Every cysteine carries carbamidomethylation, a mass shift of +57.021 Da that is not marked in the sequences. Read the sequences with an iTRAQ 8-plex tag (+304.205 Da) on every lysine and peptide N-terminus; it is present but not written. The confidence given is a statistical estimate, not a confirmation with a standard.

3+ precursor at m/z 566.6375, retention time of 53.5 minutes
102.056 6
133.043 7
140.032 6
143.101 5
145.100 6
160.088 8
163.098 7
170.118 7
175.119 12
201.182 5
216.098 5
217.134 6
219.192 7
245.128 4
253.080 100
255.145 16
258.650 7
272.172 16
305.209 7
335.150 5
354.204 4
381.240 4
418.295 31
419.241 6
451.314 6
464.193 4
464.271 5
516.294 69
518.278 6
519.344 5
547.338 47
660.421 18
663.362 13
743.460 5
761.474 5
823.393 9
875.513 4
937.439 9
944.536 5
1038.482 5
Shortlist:
#1 LEITNCFPFPR, very strong, 99%
Mass error: -0.4 ppm
Matched intensity: 61%
Protein match: Eukaryotic translation initiation factor 3 subunit H (C7M84_023271, A0A3R7MJQ0)
Protein positions: 66-76
Stretches of unproven order: none
Matched peaks:
102.056 6 immonium E
133.043 7 immonium C(cam)
140.032 6 ?
143.101 5 ?
145.100 6 ?
160.088 8 ?
163.098 7 ?
170.118 7 ?
175.119 12 y1
201.182 5 ?
216.098 5 internal TN
217.134 6 internal FP-CO
219.192 7 ?
245.128 4 internal FP
253.080 100 ?
255.145 16 y2-NH3
258.650 7 y4 2+
272.172 16 y2
305.209 7 ?
335.150 5 ?
354.204 4 ?
381.240 4 ?
418.295 31 b1
419.241 6 y3
451.314 6 ?
464.193 4 ?
464.271 5 ?
516.294 69 y4
518.278 6 ?
519.344 5 a2
547.338 47 b2
660.421 18 b3
663.362 13 y5
743.460 5 b4-H2O
761.474 5 b4
823.393 9 y6
875.513 4 b5
937.439 9 y7
944.536 5 ?
1038.482 5 y8

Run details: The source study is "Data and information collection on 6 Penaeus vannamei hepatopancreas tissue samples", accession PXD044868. Derived from Penaeus vannamei. Experimental condition: material: hepatopancreas; treatment: white spot syndrome virus infection; time: 12 h post infection. Enzyme used for proteolysis: trypsin. The experiment used Q Exactive HF as its mass spectrometer.